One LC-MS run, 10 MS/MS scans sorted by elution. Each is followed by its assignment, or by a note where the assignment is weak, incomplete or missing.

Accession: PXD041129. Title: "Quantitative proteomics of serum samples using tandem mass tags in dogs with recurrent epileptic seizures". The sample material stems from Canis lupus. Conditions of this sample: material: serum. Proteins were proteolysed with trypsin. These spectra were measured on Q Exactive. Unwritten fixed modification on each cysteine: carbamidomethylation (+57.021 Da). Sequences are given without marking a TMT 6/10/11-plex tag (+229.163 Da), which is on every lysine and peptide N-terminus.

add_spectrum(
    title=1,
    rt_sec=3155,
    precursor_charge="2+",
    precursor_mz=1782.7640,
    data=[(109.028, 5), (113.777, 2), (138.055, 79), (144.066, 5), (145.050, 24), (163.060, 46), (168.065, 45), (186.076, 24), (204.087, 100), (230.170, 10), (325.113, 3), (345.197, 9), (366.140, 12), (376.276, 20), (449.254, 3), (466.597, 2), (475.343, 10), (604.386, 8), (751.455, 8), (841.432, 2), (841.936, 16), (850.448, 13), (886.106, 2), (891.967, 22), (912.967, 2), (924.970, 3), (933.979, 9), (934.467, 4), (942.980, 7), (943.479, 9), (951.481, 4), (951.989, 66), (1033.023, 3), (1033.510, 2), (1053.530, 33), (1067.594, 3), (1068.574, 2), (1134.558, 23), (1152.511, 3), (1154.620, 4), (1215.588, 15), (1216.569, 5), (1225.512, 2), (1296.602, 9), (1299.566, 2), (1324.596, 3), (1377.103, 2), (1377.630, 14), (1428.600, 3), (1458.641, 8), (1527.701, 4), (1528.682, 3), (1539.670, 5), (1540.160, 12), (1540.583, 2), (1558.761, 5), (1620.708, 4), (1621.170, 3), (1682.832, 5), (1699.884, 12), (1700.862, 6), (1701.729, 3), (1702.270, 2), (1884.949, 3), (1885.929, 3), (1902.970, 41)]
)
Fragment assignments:
376.276	y1 +K
475.343	y2 +V
604.386	y3 +E
751.455	y4 +F
1067.594	y7 +STQ
1154.620	y8 +S
345.197	b1 +D
138.055	ox HexNAc fragment
144.066	ox HexNAc fragment
168.065	ox HexNAc-2H2O
186.076	ox HexNAc-H2O
204.087	ox HexNAc
366.140	ox HexHexNAc
850.448	Y0 2+
951.989	Y1 2+
1053.530	Y2 2+
1134.558	Y3 2+
1215.588	Y4 2+
1296.602	Y5 2+
1699.884	Y0
1902.970	Y1
230.170	cleaved tag
Candidate: DSN(+1864.63)SSTQFEVK
Conf.: high
Mods: an N-glycan of composition HexNAc2Hex9 on N3 | Cleavages seen: 7 of 10 | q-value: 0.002 | Precursor neutral mass: 3563.513 Da

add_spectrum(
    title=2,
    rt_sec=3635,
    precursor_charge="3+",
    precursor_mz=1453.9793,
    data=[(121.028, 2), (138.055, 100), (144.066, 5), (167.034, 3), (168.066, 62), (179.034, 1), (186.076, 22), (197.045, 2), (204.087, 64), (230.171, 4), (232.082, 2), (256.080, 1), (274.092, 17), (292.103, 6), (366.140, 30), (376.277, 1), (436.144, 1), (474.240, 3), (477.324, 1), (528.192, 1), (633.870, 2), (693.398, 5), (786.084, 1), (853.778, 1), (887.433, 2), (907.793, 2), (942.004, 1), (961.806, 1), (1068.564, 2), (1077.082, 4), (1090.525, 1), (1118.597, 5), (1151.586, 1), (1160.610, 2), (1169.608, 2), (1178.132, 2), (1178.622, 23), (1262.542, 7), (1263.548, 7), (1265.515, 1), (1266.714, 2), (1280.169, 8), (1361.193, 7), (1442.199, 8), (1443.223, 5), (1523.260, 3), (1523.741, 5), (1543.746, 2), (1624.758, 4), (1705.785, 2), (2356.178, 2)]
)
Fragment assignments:
376.277	y1 +K
477.324	y2 +T
693.398	y4 +SE
633.870	y7 2+ +TKD
474.240	b2 +ED
887.433	b6
138.055	ox HexNAc fragment
144.066	ox HexNAc fragment
168.066	ox HexNAc-2H2O
186.076	ox HexNAc-H2O
204.087	ox HexNAc
274.092	ox NeuAc-H2O
292.103	ox NeuAc
366.140	ox HexHexNAc
528.192	ox Hex2HexNAc
786.084	Y1 3+
853.778	Y2 3+
907.793	Y3 3+
961.806	Y4 3+
1077.082	Y0 2+
1178.622	Y1 2+
1280.169	Y2 2+
1361.193	Y3 2+
230.171	cleaved tag
Candidate: EDALN(+2204.77)DTKDSETK selected as M+2
Conf.: high
Mods: an N-glycan of composition HexNAc4Hex5NeuAc2 on N5 | Cleavages seen: 5 of 12 | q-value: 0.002 | Species: Canis lupus | Precursor neutral mass: 4358.916 Da (M+2 peak)

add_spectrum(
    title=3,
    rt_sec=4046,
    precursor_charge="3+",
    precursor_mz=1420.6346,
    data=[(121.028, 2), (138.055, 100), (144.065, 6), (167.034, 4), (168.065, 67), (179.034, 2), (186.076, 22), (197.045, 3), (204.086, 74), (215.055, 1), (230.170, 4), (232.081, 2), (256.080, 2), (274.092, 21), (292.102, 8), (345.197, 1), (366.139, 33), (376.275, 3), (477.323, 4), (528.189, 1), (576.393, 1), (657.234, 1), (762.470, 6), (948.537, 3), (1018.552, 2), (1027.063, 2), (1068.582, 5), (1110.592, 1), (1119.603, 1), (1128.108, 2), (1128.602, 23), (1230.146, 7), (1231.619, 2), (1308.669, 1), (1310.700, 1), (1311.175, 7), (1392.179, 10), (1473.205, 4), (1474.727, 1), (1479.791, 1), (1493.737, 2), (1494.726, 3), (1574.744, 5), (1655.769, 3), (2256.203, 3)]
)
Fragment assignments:
376.275	y1 +K
477.323	y2 +T
576.393	y3 +V
762.470	y4 +W
948.537	y6 +AD
345.197	b1 +D
138.055	ox HexNAc fragment
144.065	ox HexNAc fragment
168.065	ox HexNAc-2H2O
186.076	ox HexNAc-H2O
204.086	ox HexNAc
274.092	ox NeuAc-H2O
292.102	ox NeuAc
366.139	ox HexHexNAc
528.189	ox Hex2HexNAc
657.234	ox HexHexNAcNeuAc
1027.063	Y0 2+
1128.602	Y1 2+
1230.146	Y2 2+
1311.175	Y3 2+
2256.203	Y1
230.170	cleaved tag
Candidate: DKN(+2204.77)SSDADWVTK selected as M+2
Conf.: high
Mods: an N-glycan of composition HexNAc4Hex5NeuAc2 on N3 | Cleavages seen: 6 of 11 | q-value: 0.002 | Species: Canis lupus | Precursor neutral mass: 4258.882 Da (M+2 peak)

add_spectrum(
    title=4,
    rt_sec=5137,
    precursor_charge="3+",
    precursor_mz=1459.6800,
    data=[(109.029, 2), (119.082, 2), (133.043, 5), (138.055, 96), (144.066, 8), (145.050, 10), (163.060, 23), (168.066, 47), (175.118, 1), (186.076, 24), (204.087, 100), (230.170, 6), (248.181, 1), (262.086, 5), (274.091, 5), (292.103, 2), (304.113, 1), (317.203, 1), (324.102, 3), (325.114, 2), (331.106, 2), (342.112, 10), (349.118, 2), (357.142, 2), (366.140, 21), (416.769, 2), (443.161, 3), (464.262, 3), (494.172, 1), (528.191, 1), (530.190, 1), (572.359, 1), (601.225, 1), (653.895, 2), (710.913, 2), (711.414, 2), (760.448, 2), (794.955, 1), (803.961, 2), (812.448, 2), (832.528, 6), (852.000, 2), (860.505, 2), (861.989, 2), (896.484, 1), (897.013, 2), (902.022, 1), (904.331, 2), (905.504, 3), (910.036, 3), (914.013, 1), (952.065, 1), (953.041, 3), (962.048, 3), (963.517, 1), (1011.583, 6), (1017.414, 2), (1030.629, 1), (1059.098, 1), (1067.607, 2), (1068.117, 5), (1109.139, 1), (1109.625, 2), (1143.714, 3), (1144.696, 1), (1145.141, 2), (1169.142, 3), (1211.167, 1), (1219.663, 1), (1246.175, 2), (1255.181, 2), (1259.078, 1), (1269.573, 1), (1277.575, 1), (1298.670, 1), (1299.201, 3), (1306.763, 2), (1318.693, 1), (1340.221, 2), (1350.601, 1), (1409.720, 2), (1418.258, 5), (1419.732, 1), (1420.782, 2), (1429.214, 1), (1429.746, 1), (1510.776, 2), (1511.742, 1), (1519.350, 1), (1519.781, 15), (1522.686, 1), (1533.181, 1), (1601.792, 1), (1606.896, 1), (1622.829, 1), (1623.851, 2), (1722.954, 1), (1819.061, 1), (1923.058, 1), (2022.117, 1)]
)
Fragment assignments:
342.112	y2 +CY
443.161	y3 +T
530.190	y4 +S
601.225	y5 +A
904.331	y8 +SDT
1017.414	y9 +L
317.203	b1 +S
832.528	b4 +TGK
416.769	b4 2+
1030.629	b6 +PT
1143.714	b7 +L
572.359	b7 2+
1306.763	b8 +Y
653.895	b8 2+
710.913	b9 2+ +N
760.448	b10 2+ +V
1606.896	b11 +S
803.961	b11 2+
860.505	b12 2+ +L
1819.061	b13 +V
910.036	b13 2+
1067.607	b16 2+ +LSD
324.102	y2-H2O
794.955	b11-H2O 2+
852.000	b12-NH3 2+
1059.098	b16-NH3 2+
1109.139	b17-H2O 2+
1109.625	b17-NH3 2+
1145.141	b18-NH3 2+
1318.693	b21-H2O 2+
138.055	ox HexNAc fragment
144.066	ox HexNAc fragment
168.066	ox HexNAc-2H2O
186.076	ox HexNAc-H2O
204.087	ox HexNAc
366.140	ox HexHexNAc
528.191	ox Hex2HexNAc
1418.258	Y0 2+
1519.781	Y1 2+
262.086	int(TC)
304.113	int(SDT)
331.106	int(STC-H2O)
349.118	int(STC)
133.043	immonium C(cam)
230.170	cleaved tag
711.414	b9 2+ isotope
1068.117	b16 2+ isotope
Candidate: STGKPTLYNVSLVLSDTASTCY with an N-glycan of about 1541 Da, composition not settled, taking the precursor as the M+1 isotope peak
Conf.: high
Precursor neutral mass: 4376.018 Da

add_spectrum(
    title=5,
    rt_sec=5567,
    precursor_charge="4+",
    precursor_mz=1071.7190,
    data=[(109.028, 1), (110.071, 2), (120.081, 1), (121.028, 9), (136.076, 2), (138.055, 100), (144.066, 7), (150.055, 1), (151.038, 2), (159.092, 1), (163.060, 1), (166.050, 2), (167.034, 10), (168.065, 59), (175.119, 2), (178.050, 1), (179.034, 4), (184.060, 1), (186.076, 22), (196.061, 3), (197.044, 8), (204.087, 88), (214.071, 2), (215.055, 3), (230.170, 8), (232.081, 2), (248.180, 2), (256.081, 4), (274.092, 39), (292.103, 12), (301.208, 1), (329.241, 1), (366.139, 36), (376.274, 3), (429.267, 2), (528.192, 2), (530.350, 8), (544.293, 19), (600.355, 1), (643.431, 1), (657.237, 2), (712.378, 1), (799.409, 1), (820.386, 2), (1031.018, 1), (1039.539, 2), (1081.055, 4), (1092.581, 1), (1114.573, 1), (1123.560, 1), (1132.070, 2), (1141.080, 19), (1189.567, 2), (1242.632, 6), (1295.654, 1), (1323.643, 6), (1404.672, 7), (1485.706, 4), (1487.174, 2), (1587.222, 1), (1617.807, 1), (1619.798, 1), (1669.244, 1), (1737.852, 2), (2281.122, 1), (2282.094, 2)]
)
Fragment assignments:
175.119	y1 +R
301.208	b1 +A
429.267	b2 +Q
544.293	b3 +D
712.378	b5 +PA
799.409	b6 +S
1189.567	b10
138.055	ox HexNAc fragment
144.066	ox HexNAc fragment
168.065	ox HexNAc-2H2O
186.076	ox HexNAc-H2O
204.087	ox HexNAc
274.092	ox NeuAc-H2O
292.103	ox NeuAc
366.139	ox HexHexNAc
528.192	ox Hex2HexNAc
657.237	ox HexHexNAcNeuAc
1039.539	Y0 2+
1141.080	Y1 2+
1323.643	Y3 2+
1404.672	Y4 2+
1485.706	Y5 2+
120.081	immonium F
230.170	cleaved tag
Candidate: AQDPASFGADSLLLN(+2204.77)SSR selected as M+1
Conf.: high
Mods: an N-glycan of composition HexNAc4Hex5NeuAc2 on N15 | Cleavages seen: 7 of 17 | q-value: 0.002 | Precursor neutral mass: 4282.847 Da (M+1 peak)

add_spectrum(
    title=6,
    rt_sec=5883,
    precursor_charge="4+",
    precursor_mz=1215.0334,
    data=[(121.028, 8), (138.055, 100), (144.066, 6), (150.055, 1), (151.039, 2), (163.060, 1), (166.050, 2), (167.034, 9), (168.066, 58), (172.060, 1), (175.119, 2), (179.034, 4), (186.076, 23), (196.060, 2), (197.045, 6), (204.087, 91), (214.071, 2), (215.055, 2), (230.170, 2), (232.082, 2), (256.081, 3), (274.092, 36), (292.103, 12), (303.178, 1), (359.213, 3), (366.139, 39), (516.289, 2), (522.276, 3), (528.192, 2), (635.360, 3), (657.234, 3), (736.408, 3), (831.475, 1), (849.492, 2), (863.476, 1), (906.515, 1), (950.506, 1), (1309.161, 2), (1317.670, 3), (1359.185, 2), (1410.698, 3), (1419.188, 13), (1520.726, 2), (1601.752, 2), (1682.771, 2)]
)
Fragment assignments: no ion series assigned
Candidate: unknown
Precursor neutral mass: 4856.104 Da

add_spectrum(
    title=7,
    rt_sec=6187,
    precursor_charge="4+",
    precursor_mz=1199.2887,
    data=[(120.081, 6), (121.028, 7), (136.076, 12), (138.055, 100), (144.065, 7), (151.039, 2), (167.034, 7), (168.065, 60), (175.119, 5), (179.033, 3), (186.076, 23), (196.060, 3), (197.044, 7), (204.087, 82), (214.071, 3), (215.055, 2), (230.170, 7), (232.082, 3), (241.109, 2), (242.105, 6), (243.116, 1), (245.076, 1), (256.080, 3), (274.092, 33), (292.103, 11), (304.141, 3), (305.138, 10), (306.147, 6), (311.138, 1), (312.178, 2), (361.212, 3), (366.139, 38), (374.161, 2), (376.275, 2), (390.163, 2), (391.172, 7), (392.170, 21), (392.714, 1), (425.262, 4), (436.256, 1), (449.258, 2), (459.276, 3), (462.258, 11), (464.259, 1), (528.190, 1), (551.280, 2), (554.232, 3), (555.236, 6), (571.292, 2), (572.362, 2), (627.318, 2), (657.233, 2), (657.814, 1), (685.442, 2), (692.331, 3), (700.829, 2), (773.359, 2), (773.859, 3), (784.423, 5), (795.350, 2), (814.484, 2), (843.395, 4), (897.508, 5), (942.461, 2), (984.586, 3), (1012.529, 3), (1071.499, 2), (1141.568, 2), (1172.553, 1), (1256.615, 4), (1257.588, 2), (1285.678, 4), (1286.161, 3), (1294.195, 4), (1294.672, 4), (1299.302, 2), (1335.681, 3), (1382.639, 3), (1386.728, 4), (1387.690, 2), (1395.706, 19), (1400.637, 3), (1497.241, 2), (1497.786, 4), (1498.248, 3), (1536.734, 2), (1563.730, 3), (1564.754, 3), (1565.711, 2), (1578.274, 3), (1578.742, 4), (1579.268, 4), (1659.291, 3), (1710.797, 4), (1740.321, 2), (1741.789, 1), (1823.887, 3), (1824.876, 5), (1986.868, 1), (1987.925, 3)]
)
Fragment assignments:
175.119	y1 +R
312.178	y2 +H
425.262	y3 +I
627.318	y5 +SD
843.395	y7 +SE
942.461	y8 +V
1071.499	y9 +E
1172.553	y10 +T
459.276	b2 +TQ
572.362	b3 +I
685.442	b4 +L
814.484	b5 +E
984.586	b7 +GL
1382.639	y12-NH3
138.055	ox HexNAc fragment
144.065	ox HexNAc fragment
168.065	ox HexNAc-2H2O
186.076	ox HexNAc-H2O
204.087	ox HexNAc
274.092	ox NeuAc-H2O
292.103	ox NeuAc
366.139	ox HexHexNAc
528.190	ox Hex2HexNAc
657.233	ox HexHexNAcNeuAc
1294.195	Y0 2+
1395.706	Y1 2+
1497.241	Y2 2+
1578.274	Y3 2+
1659.291	Y4 2+
1740.321	Y5 2+
120.081	immonium F
230.170	cleaved tag
Candidate: TQILEGLGFN(+2204.77)LTEVSESDIHR selected as M+2
Conf.: high
Mods: an N-glycan of composition HexNAc4Hex5NeuAc2 on N10 | Cleavages seen: 13 of 20 | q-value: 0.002 | Species: Canis lupus | Precursor neutral mass: 4793.126 Da (M+2 peak)

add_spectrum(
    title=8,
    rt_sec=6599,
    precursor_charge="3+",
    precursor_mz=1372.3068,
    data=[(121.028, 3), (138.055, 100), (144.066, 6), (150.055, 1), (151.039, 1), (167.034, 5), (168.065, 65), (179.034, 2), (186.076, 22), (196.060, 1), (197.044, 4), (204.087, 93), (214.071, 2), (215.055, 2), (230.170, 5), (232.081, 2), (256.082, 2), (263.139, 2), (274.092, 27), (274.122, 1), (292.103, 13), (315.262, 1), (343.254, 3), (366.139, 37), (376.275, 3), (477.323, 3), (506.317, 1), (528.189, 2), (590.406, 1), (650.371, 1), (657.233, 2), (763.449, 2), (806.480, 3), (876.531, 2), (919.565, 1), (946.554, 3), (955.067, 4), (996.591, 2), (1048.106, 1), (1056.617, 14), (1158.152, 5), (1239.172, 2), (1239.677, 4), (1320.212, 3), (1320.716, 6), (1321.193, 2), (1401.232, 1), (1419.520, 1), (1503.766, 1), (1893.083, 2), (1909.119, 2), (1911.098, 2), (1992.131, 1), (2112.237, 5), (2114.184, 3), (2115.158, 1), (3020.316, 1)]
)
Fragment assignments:
376.275	y1 +K
477.323	y2 +T
590.406	y3 +I
806.480	y5 +SE
919.565	y6 +L
343.254	b1 +I
506.317	b2 +Y
650.371	b4 +SG
763.449	b5 +I
876.531	b6 +L
315.262	a1
138.055	ox HexNAc fragment
144.066	ox HexNAc fragment
168.065	ox HexNAc-2H2O
186.076	ox HexNAc-H2O
204.087	ox HexNAc
274.092	ox NeuAc-H2O
292.103	ox NeuAc
366.139	ox HexHexNAc
528.189	ox Hex2HexNAc
657.233	ox HexHexNAcNeuAc
955.067	Y0 2+
1056.617	Y1 2+
1158.152	Y2 2+
1239.172	Y3 2+
1320.212	Y4 2+
1401.232	Y5 2+
230.170	cleaved tag
1239.677	Y3 2+ isotope
1320.716	Y4 2+ isotope
Candidate: IYSGILN(+2204.77)LSEITK selected as M+1
Conf.: high
Mods: an N-glycan of composition HexNAc4Hex5NeuAc2 on N7 | Cleavages seen: 10 of 12 | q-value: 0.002 | Species: Canis lupus | Precursor neutral mass: 4113.899 Da (M+1 peak)

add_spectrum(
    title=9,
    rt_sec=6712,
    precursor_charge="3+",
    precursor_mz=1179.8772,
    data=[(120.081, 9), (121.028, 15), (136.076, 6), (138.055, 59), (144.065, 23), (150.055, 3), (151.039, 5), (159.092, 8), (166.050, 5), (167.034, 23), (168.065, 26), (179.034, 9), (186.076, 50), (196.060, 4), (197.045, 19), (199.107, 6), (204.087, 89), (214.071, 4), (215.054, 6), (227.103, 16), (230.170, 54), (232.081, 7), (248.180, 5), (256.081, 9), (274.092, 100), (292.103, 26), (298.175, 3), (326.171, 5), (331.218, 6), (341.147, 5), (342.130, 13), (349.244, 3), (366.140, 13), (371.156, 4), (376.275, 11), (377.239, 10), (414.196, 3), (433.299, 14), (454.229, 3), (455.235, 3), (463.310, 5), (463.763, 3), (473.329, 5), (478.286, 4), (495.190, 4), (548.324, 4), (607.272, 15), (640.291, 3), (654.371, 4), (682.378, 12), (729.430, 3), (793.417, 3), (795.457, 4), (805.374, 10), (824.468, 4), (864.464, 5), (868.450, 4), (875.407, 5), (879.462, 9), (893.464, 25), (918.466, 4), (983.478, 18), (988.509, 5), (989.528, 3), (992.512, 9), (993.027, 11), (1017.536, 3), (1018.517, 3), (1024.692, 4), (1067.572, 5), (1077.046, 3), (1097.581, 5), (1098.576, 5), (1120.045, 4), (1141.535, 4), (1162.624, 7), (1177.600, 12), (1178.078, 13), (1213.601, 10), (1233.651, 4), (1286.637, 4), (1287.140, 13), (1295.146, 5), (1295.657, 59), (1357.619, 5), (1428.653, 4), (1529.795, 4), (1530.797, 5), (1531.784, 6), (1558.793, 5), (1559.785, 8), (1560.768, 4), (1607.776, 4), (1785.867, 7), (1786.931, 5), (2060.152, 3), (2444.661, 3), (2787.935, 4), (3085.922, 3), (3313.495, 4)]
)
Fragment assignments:
607.272	y6
805.374	y8 +PT
1162.624	y9 +K
1233.651	y10 +A
377.239	b1 +F
478.286	b2 +T
682.378	b4 +GF
868.450	b5 +W
983.478	b6 +D
1141.535	b8 +SA
1357.619	b10 +SE
1428.653	b11 +A
893.464	b12 2+ +K
992.512	b14 2+ +PT
1177.600	b18 2+
1067.572	b16-H2O 2+
349.244	a1
138.055	ox HexNAc fragment
144.065	ox HexNAc fragment
168.065	ox HexNAc-2H2O
186.076	ox HexNAc-H2O
204.087	ox HexNAc
274.092	ox NeuAc-H2O
292.103	ox NeuAc
366.140	ox HexHexNAc
1295.657	Y0 2+
199.107	int(PT)
371.156	int(PASD)
454.229	int(PTPAS)
120.081	immonium F
159.092	immonium W
230.170	cleaved tag
Candidate: FTGFWDSASEAKPTPASDAF + O-linked sugar of composition HexNAc1Hex1NeuAc2 (+947.323 Da) (site open)
Conf.: high
Precursor neutral mass: 3536.610 Da

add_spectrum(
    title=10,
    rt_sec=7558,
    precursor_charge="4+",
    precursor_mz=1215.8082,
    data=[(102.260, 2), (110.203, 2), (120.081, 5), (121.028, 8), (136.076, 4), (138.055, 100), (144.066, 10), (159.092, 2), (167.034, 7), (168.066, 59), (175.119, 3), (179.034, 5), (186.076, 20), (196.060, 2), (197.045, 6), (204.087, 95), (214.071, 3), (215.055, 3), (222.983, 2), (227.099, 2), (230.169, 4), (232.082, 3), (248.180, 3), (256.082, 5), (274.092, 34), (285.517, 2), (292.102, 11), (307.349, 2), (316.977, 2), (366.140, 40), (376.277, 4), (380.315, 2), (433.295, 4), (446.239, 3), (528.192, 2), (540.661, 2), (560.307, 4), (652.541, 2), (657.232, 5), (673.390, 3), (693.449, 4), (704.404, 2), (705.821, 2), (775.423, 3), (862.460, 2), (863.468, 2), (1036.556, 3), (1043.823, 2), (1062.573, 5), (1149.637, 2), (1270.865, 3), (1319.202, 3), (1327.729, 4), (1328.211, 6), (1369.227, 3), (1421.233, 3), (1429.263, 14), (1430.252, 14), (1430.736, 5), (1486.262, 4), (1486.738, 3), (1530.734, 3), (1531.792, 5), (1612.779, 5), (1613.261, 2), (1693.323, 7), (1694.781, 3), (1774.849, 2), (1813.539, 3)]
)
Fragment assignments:
175.119	y1 +R
704.404	y6
775.423	y7 +A
862.460	y8 +S
1062.573	y10 +TV
560.307	b3 +GCL
673.390	b4 +I
1036.556	b7 +LSY
1149.637	b8 +L
138.055	ox HexNAc fragment
144.066	ox HexNAc fragment
168.066	ox HexNAc-2H2O
186.076	ox HexNAc-H2O
204.087	ox HexNAc
274.092	ox NeuAc-H2O
292.102	ox NeuAc
366.140	ox HexHexNAc
528.192	ox Hex2HexNAc
657.232	ox HexHexNAcNeuAc
1327.729	Y0 2+
1429.263	Y1 2+
136.076	immonium Y
230.169	cleaved tag
863.468	y8 isotope
Candidate: GCLILSYLN(+2204.77)ETVTVSATLESVR selected as M+1
Conf.: high
Mods: an N-glycan of composition HexNAc4Hex5NeuAc2 on N9 | Cleavages seen: 9 of 21 | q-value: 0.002 | Species: Canis lupus | Precursor neutral mass: 4859.204 Da (M+1 peak)